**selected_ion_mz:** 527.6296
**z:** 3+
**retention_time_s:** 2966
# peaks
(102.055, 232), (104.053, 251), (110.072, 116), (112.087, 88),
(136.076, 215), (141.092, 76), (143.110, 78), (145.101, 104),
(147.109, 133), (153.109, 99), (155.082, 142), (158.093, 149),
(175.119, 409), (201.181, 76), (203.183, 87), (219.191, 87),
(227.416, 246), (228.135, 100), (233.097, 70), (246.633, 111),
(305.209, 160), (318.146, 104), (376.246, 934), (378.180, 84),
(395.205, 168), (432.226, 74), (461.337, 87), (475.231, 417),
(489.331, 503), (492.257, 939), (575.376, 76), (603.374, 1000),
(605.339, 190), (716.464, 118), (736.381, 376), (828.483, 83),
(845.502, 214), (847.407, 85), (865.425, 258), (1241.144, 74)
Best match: [iTRAQ8plex]-ALNIEMLPGYR (confidence 99%)
Mods: an iTRAQ 8-plex tag on the N-terminus
Formula: C64[13C]7H117N18[15N]O19S
Calculated monoisotopic mass: 1579.8699 Da
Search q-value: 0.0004
Measured neutral mass: 1579.867 Da
Order not fixed by the main ion series: G9-Y10
Matched peaks: imm(E) at 102.055, imm(M) at 104.053, imm(R-NH3) at 112.087, imm(Y) at 136.076, int(PG) at 155.082, y1-NH3 at 158.093, y1 at 175.119, int(LN) at 228.135, y4 2+ at 246.633, int(PGY) at 318.146, b1 at 376.246, y3-NH3 at 378.180, y3 at 395.205, a2 at 461.337, y4-NH3 at 475.231, b2 at 489.331, y4 at 492.257, a3 at 575.376, b3 at 603.374, y5 at 605.339, b4 at 716.464, y6 at 736.381, b5-NH3 at 828.483, b5 at 845.502, y7-H2O at 847.407, y7 at 865.425

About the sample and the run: The sample under study is from Capra hircus. Conditions of this sample: strain: Anhui white goat; material: ovary; itraq mix: prepubertal and pubertal ovaries. The peptides result from digestion with trypsin. The instrument in this experiment was Q Exactive HF.